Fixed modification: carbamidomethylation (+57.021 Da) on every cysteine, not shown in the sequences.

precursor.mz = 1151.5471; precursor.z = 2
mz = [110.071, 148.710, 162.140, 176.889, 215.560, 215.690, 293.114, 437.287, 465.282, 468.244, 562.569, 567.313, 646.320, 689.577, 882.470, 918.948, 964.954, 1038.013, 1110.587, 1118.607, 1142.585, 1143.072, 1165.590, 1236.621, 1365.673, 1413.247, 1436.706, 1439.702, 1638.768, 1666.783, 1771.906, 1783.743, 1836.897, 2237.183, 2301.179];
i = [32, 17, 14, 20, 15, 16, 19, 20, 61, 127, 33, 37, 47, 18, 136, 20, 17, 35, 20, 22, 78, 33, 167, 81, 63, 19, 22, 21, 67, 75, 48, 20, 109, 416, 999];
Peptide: SAYQTIDSAEAPADPFAVPEGR[+10.0083] 0.90
Modified residues: a heavy SILAC label on R22
Calculated mass: 2301.0789 Da
Precursor mass error: +0.3 ppm
Intensity explained: 25%
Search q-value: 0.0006
Source protein: Type-1 angiotensin II receptor-associated protein (AGTRAP, Q6RW13)
Protein's organism: Homo sapiens
Residues whose order the peaks leave open: S1-I6, D7-S8, P12-D14, P15-A17, P19-R22
Annotated peaks: y4 (468.244) | y5 (567.313) | y8 (882.470) | y11 (1165.590) | y12 (1236.621) | y13 (1365.673) | y14 (1436.706) | y16 (1638.768) | b6-H2O (646.320)

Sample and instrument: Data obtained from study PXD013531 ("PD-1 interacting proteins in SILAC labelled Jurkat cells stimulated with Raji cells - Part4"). The sample is from Homo sapiens. Experimental condition: strain: Jurkat T cells with heavy-labelled Raji B cells; material: PD-1-OST affinity-purified complexes from cell lysate; extract: Strep-Tactin affinity purification. The protease used was trypsin. Analysis was carried out on Orbitrap Fusion Lumos. These are deconvoluted peaks, so an ion of higher charge, the precursor included, can appear at its 1+ m/z.